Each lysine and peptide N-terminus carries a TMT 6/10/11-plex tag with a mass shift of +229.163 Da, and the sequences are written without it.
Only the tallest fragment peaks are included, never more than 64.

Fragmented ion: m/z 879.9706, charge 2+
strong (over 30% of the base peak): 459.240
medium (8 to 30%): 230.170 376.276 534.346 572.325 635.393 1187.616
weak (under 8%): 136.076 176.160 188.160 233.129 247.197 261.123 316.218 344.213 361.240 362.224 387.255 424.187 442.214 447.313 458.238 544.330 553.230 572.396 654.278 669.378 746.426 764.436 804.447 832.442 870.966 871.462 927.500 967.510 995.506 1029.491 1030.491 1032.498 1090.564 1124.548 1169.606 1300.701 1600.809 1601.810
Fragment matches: 376.276 [y1 +K], 447.313 [y2 +A], 534.346 [y3 +S], 635.393 [y4 +T], 764.436 [y5 +E], 927.500 [y6 +Y], 1090.564 [y7 +Y], 1187.616 [y8 +P], 1300.701 [y9 +I], 344.213 [b1 +N], 459.240 [b2 +D], 572.325 [b3 +I], 669.378 [b4 +P], 832.442 [b5 +Y], 995.506 [b6 +Y], 1124.548 [b7 +E], 746.426 [y5-H2O], 1169.606 [y8-H2O], 442.214 [b2-NH3], 316.218 [a1], 544.330 [a3], 804.447 [a5], 967.510 [a6], 870.966 [precursor-H2O^2], 871.462 [precursor-NH3^2], 233.129 [internal PY-CO], 261.123 [internal PY], 424.187 [internal PYY], 553.230 [internal PYYE], 654.278 [internal PYYET], 136.076 [immonium Y], 230.170 [tag ion]
Ranking:
  NDIPYYETSAK | secure, 99%
Precursor error: +1.4 ppm
Cleavages seen: 10 of 10
Source protein: Ras-related protein Rab7 (Rab7, O76742)
Residues: 147-157
Species: Drosophila melanogaster
Neutral mass: 1757.927 Da

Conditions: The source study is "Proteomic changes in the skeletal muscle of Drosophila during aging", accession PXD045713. The sample was obtained from Drosophila melanogaster. The proteins underwent trypsin digestion. Instrument used: Orbitrap Fusion. Fragmentation used: HCD.